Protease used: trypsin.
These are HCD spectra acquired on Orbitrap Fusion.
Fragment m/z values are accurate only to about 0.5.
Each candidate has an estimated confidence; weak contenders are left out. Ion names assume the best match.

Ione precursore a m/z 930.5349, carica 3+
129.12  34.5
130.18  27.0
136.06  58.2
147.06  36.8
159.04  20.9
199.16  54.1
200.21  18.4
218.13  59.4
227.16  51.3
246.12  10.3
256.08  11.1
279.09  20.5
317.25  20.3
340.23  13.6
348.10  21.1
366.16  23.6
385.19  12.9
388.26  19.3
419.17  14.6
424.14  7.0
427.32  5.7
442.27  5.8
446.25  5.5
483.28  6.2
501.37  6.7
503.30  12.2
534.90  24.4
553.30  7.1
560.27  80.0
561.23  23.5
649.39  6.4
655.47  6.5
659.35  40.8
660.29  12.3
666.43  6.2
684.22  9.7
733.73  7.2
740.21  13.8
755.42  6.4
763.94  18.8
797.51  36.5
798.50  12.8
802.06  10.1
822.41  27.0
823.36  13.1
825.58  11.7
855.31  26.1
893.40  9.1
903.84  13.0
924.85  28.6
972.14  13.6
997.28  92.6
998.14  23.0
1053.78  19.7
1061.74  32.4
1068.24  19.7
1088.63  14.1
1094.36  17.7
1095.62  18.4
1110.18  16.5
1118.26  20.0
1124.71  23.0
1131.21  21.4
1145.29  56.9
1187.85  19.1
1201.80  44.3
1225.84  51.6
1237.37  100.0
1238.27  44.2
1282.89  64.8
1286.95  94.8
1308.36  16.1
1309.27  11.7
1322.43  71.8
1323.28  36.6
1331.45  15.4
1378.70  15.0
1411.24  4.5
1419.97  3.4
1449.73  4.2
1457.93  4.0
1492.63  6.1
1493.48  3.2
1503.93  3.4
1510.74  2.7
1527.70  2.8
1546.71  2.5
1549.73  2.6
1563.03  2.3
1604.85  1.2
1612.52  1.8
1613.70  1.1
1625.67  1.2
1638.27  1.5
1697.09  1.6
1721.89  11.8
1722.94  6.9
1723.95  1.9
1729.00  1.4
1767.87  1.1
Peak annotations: y1-H2O at 129.12, y1 at 147.06, y3++ at 159.04, a2 at 199.16, y2 at 218.13, b2 at 227.16, y3 at 317.25, b3 at 340.23, y4 at 388.26, b4 at 427.32, y5-H2O at 483.28, y5 at 501.37, y10++ at 534.90, b12++ at 655.47, y13++ at 684.22, b21+++ at 763.94, y8 at 797.51, y8 isotope at 798.50, y24+++ at 855.31, y17++ at 903.84, precursor-H2O+++ at 924.85, b18++ at 997.28, y20++ at 1061.74, y21++ at 1118.26, b21++ at 1145.29, b22++ at 1201.80, y23++ at 1225.84, b23++ at 1237.37, b24++ at 1286.95, b25++ at 1322.43, b16 at 1721.89, b16 isotope at 1722.94
Suggested sequence: LILSQLGEEGRLLAIDRDPQAIAVAK (0.99)
Calculated monoisotopic mass: 2788.5811 Da; Neutral mass: 2788.583 Da; Order not shown by the fragments: G7-E9, G10-L12, A14-D16, R17-D18, P19-A21